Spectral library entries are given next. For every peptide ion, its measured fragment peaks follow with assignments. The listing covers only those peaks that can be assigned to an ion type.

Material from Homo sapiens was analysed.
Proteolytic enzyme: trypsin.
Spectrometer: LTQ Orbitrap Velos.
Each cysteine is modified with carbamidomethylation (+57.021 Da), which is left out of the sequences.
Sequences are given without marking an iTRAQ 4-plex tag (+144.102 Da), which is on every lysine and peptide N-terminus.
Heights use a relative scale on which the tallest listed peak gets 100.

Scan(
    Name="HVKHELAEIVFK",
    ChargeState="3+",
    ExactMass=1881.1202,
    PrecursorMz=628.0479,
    mz_array=[110.071, 120.081, 145.107, 282.168, 291.215, 314.171, 395.750, 438.283, 460.271, 509.332, 516.813, 537.352, 539.302, 552.332, 616.853, 622.047, 650.435, 653.439, 673.396, 751.454, 761.475, 779.477, 790.499, 800.988, 850.516, 919.532, 963.600, 1229.702, 1232.698],
    intensity_array=[36.21, 7.58, 26.03, 10.55, 67.43, 4.56, 26.37, 100.00, 96.68, 7.54, 66.89, 70.65, 4.21, 51.42, 97.71, 5.04, 32.64, 9.16, 17.14, 23.16, 4.39, 21.24, 4.10, 12.74, 19.54, 4.24, 9.03, 5.81, 4.46],
    assignment=["imm H", "imm F", "cleaved tag", "b1", "y1", "int(ELA)", "b4²⁺", "y2", "b5²⁺", "int(VKH)", "b6²⁺", "y3", "int(KHE)", "b7²⁺", "b8²⁺", "p-H2O³⁺", "y4", "b3", "b9²⁺", "y10²⁺", "y5-H2O", "y5", "b4", "y11²⁺", "y6", "b5", "y7", "y9", "b8"]
)
Probability correct: 99%

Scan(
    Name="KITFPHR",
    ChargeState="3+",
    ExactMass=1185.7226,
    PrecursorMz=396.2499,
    mz_array=[110.071, 120.081, 145.108, 158.093, 175.119, 205.120, 207.125, 209.157, 235.119, 265.699, 307.219, 312.179, 316.224, 380.753, 389.758, 390.577, 392.205, 409.232, 417.307, 530.392, 556.301, 613.429, 657.349, 750.513, 770.433, 778.510],
    intensity_array=[51.81, 21.44, 29.32, 11.86, 89.64, 18.32, 9.03, 44.25, 15.01, 17.19, 39.73, 12.77, 27.90, 11.08, 20.29, 6.92, 12.59, 100.00, 10.54, 6.04, 41.84, 14.07, 35.34, 6.10, 20.55, 9.62],
    assignment=["imm H", "imm F", "cleaved tag", "y1-NH3", "y1", "y3²⁺", "int(PH-CO)", "b1²⁺", "int(PH)", "b2²⁺", "b3-H2O²⁺", "y2", "b3²⁺", "b4-H2O²⁺", "b4²⁺", "p-NH3³⁺", "y3-NH3", "y3", "b1", "b2", "y4", "b3-H2O", "y5", "a4", "y6", "b4"]
)
Probability correct: 99%